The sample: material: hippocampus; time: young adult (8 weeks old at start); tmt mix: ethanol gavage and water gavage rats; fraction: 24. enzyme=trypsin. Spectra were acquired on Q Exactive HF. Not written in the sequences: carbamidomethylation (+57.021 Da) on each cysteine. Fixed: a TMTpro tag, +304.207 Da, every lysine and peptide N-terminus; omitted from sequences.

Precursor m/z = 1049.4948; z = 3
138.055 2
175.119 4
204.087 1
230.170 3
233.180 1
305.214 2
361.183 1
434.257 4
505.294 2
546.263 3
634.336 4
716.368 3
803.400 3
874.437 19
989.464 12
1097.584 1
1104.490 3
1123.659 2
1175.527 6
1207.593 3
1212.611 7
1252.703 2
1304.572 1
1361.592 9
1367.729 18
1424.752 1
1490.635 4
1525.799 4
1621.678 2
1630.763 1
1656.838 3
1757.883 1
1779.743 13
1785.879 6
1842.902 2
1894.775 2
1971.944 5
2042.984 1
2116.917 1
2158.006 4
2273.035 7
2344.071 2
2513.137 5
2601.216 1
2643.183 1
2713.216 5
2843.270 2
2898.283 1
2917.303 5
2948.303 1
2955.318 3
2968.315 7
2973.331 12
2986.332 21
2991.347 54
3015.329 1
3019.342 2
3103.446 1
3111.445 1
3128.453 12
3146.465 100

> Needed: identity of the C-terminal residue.
R = arginine.

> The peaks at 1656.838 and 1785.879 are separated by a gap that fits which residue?
A difference of 129.041 is observed; it matches glutamate (E), residue mass 129.043.

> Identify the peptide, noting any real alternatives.
EAEGKEDGTMEGEADDASGLGQGER
Estimated confidence: 0.99

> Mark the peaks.
175.12 [y(1)]; 361.18 [y(3)]; 546.26 [y(5)]; 716.37 [y(7)]; 803.40 [y(8)]; 874.44 [y(9)]; 989.46 [y(10)]; 1104.49 [y(11)]; 1175.53 [y(12)]; 1304.57 [y(13)]; 1361.59 [y(14)]; 1490.64 [y(15)]; 1621.68 [y(16)]; 1779.74 [y(18)]; 1894.78 [y(19)]; 2513.14 [y(22)]; 2713.22 [y(24)]; 434.26 [b(1)]; 505.29 [b(2)]; 634.34 [b(3)]; 1123.66 [b(5)]; 1252.70 [b(6)]; 1367.73 [b(7)]; 1424.75 [b(8)]; 1525.80 [b(9)]; 1656.84 [b(10)]; 1785.88 [b(11)]; 1842.90 [b(12)]; 1971.94 [b(13)]; 2042.98 [b(14)]; 2158.01 [b(15)]; 2273.04 [b(16)]; 2344.07 [b(17)]; 2601.22 [b(20)]; 2955.32 [b(24)-17]; 1757.88 [a(11)]; 3146.47 [p]; 305.21 [whole tag]

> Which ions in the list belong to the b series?
b1, b2, b3, b5, b6, b7, b8, b9, b10, b11, b12, b13, b14, b15, b16, b17 and b20.